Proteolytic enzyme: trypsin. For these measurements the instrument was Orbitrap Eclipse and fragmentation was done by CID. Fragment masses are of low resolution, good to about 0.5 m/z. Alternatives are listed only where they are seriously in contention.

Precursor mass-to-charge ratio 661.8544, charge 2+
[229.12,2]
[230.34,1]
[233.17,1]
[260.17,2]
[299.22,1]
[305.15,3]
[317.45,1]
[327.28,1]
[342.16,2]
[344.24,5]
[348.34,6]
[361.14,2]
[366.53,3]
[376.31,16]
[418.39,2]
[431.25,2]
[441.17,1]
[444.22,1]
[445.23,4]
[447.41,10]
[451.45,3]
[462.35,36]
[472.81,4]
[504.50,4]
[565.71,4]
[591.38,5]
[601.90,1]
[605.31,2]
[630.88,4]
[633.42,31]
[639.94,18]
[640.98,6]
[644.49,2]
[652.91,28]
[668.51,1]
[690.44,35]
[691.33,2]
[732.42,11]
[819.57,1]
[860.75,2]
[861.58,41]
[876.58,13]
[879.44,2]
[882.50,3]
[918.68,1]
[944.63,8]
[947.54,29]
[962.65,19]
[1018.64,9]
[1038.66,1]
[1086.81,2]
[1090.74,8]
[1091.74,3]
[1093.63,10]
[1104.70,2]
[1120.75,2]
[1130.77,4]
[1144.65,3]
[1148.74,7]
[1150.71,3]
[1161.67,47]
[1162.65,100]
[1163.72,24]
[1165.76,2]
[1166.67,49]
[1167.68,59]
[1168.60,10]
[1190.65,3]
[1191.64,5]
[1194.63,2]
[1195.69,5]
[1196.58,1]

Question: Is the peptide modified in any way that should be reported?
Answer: Affirmative: a TMTpro tag on the N-terminus.

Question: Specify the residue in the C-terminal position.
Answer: Arginine (R)

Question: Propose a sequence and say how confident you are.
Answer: [+304.2071]-AAGEVETWR
How sure: 0.99
Also possible: -

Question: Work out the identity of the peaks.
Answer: y(2)-NH3 (344.24), a(1) (348.34), y(2) (361.14), b(1) (376.31), y(3)-NH3 (445.23), b(2) (447.41), y(3) (462.35), b(3) (504.50), y(4) (591.38), b(4) (633.42), precursor-H2O++ (652.91), y(5) (690.44), y(5) M+1 (691.33), b(5) (732.42), b(6) (861.58), y(7) (876.58), b(7)-H2O (944.63), y(8) (947.54), b(7) (962.65), b(8)-H2O (1130.77), b(8) (1148.74)